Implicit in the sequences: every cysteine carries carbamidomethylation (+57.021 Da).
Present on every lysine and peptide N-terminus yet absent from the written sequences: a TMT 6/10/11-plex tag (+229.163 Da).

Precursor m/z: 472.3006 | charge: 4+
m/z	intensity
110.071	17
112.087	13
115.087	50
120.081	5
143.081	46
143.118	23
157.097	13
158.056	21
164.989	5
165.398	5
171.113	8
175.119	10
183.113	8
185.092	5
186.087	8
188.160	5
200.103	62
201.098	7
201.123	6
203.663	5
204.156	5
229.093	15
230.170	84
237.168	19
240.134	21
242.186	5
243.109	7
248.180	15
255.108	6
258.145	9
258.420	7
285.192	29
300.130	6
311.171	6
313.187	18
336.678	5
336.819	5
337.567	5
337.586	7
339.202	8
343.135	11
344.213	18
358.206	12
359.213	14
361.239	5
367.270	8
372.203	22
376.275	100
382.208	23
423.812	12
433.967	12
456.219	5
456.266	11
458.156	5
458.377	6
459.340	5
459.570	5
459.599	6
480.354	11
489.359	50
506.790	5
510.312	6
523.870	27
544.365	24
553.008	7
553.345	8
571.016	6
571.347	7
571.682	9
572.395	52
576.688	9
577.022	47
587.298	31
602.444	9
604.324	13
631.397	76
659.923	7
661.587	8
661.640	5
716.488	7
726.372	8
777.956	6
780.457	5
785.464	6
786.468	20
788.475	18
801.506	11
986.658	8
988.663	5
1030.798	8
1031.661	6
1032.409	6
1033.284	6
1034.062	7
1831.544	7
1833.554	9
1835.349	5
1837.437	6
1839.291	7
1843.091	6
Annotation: {"112.087": "imm R-NH3", "230.170": "whole tag", "344.213": "b(1)", "367.270": "y(2)²⁺", "372.203": "b(4)²⁺", "376.275": "y(1)", "423.812": "y(3)²⁺", "433.967": "y(7)³⁺", "456.219": "internal DRPS", "480.354": "y(4)²⁺", "523.870": "y(5)²⁺", "572.395": "y(6)²⁺", "587.298": "b(3)", "726.372": "b(4)-NH3"}
Suggested sequence: NQDRPSLLKK
Confidence in the match: near certain, 99%
Runners-up: none found
Theoretical neutral mass: 1885.1718 Da; Intensity explained: 27%; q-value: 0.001; Measured neutral mass: 1885.173 Da

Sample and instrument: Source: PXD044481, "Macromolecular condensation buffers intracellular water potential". Sample origin: Mus musculus. The proteins had been digested by trypsin. Fragmentation: HCD; instrument: Q Exactive.